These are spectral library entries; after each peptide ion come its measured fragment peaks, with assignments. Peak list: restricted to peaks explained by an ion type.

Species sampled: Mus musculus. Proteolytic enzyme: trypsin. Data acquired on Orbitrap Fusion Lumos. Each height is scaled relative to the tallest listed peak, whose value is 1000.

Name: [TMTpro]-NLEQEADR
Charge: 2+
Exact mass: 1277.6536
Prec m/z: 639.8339
112.087:68 = imm R-NH3
158.092:123 = y(1)-NH3+
175.119:1000 = y(1)+
187.071:25 = internal AD
230.113:35 = internal EQ-CO
240.098:48 = internal EQ-H2O
258.108:91 = internal EQ
273.119:105 = y(2)-NH3+
305.214:143 = intact tag
344.156:57 = y(3)-NH3+
361.183:272 = y(3)+
419.257:196 = b(1)+
490.227:47 = y(4)+
504.346:40 = a(2)+
532.341:174 = b(2)+
600.273:45 = y(5)-H2O+
618.283:260 = y(5)+
630.828:43 = p-H2O++
661.382:301 = b(3)+
747.325:70 = y(6)+
789.441:153 = b(4)+
860.408:110 = y(7)+
890.483:29 = a(5)+
918.483:133 = b(5)+
989.519:44 = b(6)+
Reliability: 0.99

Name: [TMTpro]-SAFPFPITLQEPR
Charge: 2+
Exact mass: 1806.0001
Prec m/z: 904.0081
120.080:58 = imm F
158.092:44 = y(1)-NH3+
175.118:177 = y(1)+
183.148:92 = internal PI-CO
211.144:62 = internal PI
217.133:53 = internal FP-CO
245.128:105 = internal FP
255.144:238 = y(2)-NH3+
272.171:1000 = y(2)+
294.180:111 = internal PIT-H2O
305.214:152 = intact tag
312.191:120 = internal PIT
342.180:52 = internal PFP
364.251:79 = a(1)+
392.245:534 = b(1)+
435.288:160 = a(2)+
445.272:70 = b(2)-H2O+
455.264:93 = internal PFPI
463.283:671 = b(2)+
529.272:72 = y(4)+
553.333:69 = internal PITLQ
582.355:334 = a(3)+
610.351:770 = b(3)+
642.355:60 = y(5)+
682.374:81 = internal PITLQE
707.404:80 = b(4)+
743.405:62 = y(6)+
826.474:75 = a(5)+
854.471:356 = b(5)+
953.538:241 = y(8)+
1064.602:46 = b(7)+
1100.608:61 = y(9)+
1197.661:463 = y(10)+
1344.731:84 = y(11)+
1415.758:46 = y(12)+
Reliability: 0.99

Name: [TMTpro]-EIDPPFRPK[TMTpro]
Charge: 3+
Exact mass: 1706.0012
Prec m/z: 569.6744
120.081:24 = imm F
245.127:16 = internal PF
305.214:154 = intact tag
401.229:15 = internal PFR
406.260:24 = a(1)+
434.257:117 = b(1)+
434.289:16 = y(1)-NH3+
451.320:86 = y(1)+
466.286:23 = y(5)-NH3++
474.801:22 = y(5)++
498.282:65 = internal PPFR
547.341:47 = b(2)+
548.373:103 = y(2)+
662.368:691 = b(3)+
948.596:15 = y(5)+
1028.624:59 = y(6)-NH3+
1045.648:1000 = y(6)+
Reliability: 0.98

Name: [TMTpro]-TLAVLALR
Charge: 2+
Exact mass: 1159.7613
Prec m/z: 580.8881
112.087:32 = imm R-NH3
158.092:132 = y(1)-NH3+
175.119:915 = y(1)+
185.128:65 = internal LA
271.176:198 = y(2)-NH3+
284.196:56 = internal LAV
288.203:81 = y(2)+
305.214:137 = intact tag
342.213:117 = y(3)-NH3+
355.234:34 = internal AVLA
359.240:74 = y(3)+
406.262:173 = b(1)+
455.297:50 = y(4)-NH3+
472.323:70 = y(4)+
519.346:132 = b(2)+
590.383:543 = b(3)+
642.428:108 = y(6)+
689.451:1000 = b(4)+
755.513:179 = y(7)+
802.534:500 = b(5)+
873.571:463 = b(6)+
Reliability: 0.99

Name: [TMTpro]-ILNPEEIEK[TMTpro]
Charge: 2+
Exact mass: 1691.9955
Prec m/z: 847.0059
199.108:41 = internal PE-CO
227.102:33 = internal PE
305.214:506 = intact tag
356.145:112 = internal PEE
390.304:448 = a(1)+
418.299:1000 = b(1)+
451.320:494 = y(1)+
469.230:35 = internal PEEI
470.189:32 = internal NPEE
503.387:35 = a(2)+
531.383:403 = b(2)+
562.352:52 = y(2)-H2O+
580.363:270 = y(2)+
598.272:47 = internal PEEIE
617.431:76 = a(3)+
645.426:527 = b(3)+
693.447:169 = y(3)+
822.489:125 = y(4)+
871.522:73 = b(5)+
951.533:30 = y(5)+
1000.564:135 = b(6)+
1030.573:27 = y(6)-H2O+
1048.585:314 = y(6)+
1113.643:49 = b(7)+
1162.625:83 = y(7)+
1242.689:39 = b(8)+
1275.712:39 = y(8)+
Reliability: 0.99